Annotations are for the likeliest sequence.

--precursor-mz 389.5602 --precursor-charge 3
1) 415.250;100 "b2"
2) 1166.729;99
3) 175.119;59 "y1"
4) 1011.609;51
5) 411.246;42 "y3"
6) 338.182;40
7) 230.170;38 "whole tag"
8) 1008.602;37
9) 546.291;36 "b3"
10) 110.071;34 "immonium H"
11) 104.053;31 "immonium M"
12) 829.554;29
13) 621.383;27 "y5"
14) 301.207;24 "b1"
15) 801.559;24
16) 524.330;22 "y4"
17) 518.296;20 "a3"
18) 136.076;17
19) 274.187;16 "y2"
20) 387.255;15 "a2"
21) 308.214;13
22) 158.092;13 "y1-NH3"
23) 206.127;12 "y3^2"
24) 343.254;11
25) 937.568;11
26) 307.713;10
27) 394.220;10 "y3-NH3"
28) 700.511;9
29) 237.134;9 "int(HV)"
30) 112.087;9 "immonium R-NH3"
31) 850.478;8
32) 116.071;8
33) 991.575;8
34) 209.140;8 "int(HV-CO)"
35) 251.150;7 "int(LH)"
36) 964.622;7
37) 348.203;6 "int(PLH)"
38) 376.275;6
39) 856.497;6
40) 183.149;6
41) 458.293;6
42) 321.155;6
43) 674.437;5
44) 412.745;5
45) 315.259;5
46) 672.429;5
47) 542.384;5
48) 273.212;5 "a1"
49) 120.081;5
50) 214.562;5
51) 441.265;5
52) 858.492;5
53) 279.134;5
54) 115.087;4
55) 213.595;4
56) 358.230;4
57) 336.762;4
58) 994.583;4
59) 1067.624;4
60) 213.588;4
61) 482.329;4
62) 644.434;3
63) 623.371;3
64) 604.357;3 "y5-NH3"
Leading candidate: [TMT6plex]-ANMPLHVR, near certain
Elemental formula: C48[13C]4H88N15[15N]O12S; Calculated mass: 1165.6593 Da; Bond coverage: 7 of 7; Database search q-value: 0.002; Species: Homo sapiens; Residues whose order the peaks leave open: none

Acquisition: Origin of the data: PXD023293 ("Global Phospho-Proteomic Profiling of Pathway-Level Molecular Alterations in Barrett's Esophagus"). Species sampled: Homo sapiens. Sample conditions: material: esophageal biopsy; multiplexed: Barrett's esophagus, paired adjacent normal and non-Barrett's control biopsies. Protease: trypsin. The measurements were made on Q Exactive HF-X. The software merged each recognised isotope cluster into one peak at charge 1.